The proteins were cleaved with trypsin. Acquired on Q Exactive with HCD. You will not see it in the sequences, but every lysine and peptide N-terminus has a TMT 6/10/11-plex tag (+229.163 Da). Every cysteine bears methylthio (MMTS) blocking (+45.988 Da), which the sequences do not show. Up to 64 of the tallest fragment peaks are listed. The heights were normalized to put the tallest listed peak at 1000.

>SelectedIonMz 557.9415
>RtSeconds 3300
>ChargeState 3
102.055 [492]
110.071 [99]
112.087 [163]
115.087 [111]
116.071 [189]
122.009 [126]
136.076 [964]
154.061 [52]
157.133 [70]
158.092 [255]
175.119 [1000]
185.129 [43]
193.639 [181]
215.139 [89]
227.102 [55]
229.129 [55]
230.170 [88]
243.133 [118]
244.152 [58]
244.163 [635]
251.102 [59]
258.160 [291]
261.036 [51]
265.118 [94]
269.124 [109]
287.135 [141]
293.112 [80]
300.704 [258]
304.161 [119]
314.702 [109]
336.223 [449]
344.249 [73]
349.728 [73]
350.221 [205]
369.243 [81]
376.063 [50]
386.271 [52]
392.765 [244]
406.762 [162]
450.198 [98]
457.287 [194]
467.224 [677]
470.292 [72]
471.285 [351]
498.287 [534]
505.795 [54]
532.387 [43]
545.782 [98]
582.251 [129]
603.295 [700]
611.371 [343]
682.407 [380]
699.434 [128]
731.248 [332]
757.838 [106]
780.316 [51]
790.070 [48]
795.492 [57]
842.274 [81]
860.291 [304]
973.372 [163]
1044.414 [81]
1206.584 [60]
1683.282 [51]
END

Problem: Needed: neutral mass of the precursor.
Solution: 1670.803 Da. Working: subtract the proton mass 1.00728 from the m/z, then multiply by 3.

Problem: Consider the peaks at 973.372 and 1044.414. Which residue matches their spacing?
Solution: Gap of 71.042 observed, consistent with residue mass 71.037 for alanine (A).

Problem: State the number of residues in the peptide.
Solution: 11 residues.

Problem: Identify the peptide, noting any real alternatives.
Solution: RELALECDYER (99%)

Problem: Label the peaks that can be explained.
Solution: immonium E at 102.055; immonium R-17 at 112.087; immonium Y at 136.076; int. LA-28 at 157.133; y1-17 at 158.092; y1 at 175.119; int. LA at 185.129; b1^2 at 193.639; int. EL-28 at 215.139; intact tag at 230.170; int. EL at 243.133; b2^2 at 258.160; int. YE-28 at 265.118; y2-17 at 287.135; int. YE at 293.112; y2 at 304.161; b3^2 at 314.702; b4^2 at 350.221; b1 at 386.271; b5^2 at 406.762; y3-17 at 450.198; y3 at 467.224; b6^2 at 471.285; b2-17 at 498.287; b7^2 at 545.782; y4 at 582.251; b8^2 at 603.295; b3-17 at 611.371; b4-17 at 682.407; b4 at 699.434; y5 at 731.248; b5-17 at 795.492; y6-18 at 842.274; y6 at 860.291; y7 at 973.372; y8 at 1044.414

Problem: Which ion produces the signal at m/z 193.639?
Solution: At m/z 193.639: b1^2, corresponding to the first residue (R), charge 2+.

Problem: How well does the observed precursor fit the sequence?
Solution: The calculated m/z comes out at 557.9392, for an error of +4.0 ppm.